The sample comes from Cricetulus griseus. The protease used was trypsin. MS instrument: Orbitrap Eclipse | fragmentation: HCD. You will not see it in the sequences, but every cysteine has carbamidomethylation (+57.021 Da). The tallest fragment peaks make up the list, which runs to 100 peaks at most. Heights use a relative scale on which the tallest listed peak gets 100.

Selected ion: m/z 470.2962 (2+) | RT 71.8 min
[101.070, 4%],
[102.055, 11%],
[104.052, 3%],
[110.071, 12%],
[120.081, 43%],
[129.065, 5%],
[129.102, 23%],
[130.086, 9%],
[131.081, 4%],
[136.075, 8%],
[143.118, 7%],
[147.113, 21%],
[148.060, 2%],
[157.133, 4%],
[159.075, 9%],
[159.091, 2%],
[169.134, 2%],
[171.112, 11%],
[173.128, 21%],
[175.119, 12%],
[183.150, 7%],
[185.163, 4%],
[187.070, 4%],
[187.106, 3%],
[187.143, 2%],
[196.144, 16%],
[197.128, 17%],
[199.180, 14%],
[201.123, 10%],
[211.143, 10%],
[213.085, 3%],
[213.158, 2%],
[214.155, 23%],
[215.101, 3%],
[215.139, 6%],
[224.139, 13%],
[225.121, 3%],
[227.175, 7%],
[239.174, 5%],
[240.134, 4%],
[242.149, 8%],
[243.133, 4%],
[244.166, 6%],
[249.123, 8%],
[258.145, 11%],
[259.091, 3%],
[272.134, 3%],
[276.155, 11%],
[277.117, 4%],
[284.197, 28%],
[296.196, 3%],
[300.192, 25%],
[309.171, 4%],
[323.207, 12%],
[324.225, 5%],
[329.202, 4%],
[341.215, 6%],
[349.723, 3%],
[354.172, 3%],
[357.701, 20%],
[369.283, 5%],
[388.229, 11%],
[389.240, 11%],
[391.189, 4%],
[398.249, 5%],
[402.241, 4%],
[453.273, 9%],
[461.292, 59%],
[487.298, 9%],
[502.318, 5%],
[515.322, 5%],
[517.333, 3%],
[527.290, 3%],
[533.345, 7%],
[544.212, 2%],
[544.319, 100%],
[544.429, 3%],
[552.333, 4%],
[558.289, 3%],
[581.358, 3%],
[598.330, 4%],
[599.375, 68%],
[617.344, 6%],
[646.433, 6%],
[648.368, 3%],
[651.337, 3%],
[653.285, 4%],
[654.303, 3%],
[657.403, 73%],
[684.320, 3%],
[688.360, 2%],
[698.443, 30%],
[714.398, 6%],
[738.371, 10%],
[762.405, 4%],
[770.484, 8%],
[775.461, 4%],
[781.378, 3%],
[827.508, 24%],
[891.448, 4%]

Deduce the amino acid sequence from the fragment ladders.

The precursor is at m/z 470.2962, its charge is 2+, and its neutral mass is 938.578 Da.

y series read C-terminus first; origin at water plus a proton (19.018):
y1 147.113: +128.095 = K
y2 276.155: +129.042 = E
y3 389.240: +113.085 = L/I
y4 502.318: +113.078 = L/I
y5 599.375: +97.057 = P
y6 698.443: +99.068 = V
The last y ion falls 241.14 short of MH+, which corresponds to a gap (could be L/I + Q, in either order)

The b ions, taken from the N-terminus, build up from a proton (1.007):
b2 242.149: +241.142 = a gap (could be L/I + Q, in either order)
b3 341.215: +99.066 = V

Result: <gap 241.142>VPLLEK, incomplete where a mass is shown. L stands for leucine or isoleucine, which have the same mass.

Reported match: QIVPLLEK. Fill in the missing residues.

241.142: QI, 241.143 by calculation
Total: 938.580 Da calculated, 938.578 Da from the precursor.

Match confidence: 99%
Fragment ions:
599.375 y5
461.292 parent-H2O++
698.443 y6
300.192 y5++
214.155 a2
129.102 y1-H2O
147.113 y1
224.139 b2-H2O
323.207 b3-H2O
276.155 y2
258.145 y2-H2O
389.240 y3
102.055 E immonium
130.086 y1-NH3
453.273 int(PLLE)
242.149 b2
533.345 b5-H2O
646.433 b6-H2O
341.215 b3
502.318 y4
324.225 int(PLL)
775.461 b7-H2O
101.070 a1
225.121 b2-NH3
581.358 y5-H2O
349.723 y6++